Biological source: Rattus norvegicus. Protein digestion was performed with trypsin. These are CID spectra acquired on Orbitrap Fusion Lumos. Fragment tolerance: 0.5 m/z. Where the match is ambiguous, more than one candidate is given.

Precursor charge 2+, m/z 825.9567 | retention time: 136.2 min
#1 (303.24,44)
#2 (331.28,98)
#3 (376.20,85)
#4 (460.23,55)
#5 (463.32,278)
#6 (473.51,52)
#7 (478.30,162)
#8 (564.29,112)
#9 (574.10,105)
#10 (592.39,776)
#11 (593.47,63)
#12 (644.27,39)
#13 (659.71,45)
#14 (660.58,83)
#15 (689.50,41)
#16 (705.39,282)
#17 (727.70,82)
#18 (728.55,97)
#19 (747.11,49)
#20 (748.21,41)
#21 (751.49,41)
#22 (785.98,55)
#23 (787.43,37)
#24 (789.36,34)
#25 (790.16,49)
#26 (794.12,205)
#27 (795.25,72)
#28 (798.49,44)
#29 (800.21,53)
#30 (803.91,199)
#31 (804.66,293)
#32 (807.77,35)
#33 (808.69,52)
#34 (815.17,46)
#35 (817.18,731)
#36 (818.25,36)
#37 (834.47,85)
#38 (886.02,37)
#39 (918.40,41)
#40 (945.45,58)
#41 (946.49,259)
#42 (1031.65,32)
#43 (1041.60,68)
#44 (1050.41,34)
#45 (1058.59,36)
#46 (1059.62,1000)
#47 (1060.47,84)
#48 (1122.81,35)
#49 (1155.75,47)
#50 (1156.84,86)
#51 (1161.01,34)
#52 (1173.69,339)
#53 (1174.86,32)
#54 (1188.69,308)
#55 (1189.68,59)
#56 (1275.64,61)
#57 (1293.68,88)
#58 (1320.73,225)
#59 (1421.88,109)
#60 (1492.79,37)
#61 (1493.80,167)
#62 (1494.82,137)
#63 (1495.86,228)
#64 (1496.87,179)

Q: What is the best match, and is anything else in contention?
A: (tmt)-TFNPQELESK(tmt)
Match probability: 99%
Also possible: none

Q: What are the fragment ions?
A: {"1059.62": "y7", "592.39": "y3 or b3", "817.18": "p-H2O++", "1173.69": "y8", "1188.69": "b8", "705.39": "y4", "463.32": "y2", "946.49": "b6", "1320.73": "y9", "478.30": "b2", "564.29": "a3", "331.28": "b1", "376.20": "y1", "834.47": "y5", "1060.47": "y7 iso1", "1275.64": "b9", "1189.68": "b8 iso1", "945.45": "y6-NH3", "460.23": "b2-H2O", "1155.75": "y8-H2O", "303.24": "a1", "689.50": "b4", "1031.65": "a7", "1174.86": "y8 iso1"}

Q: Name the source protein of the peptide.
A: Kynurenine--oxoglutarate transaminase 3 (Kyat3, Q58FK9), residues 194 to 203.

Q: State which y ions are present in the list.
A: y1, y2, y4, y5, y7, y8 and y9.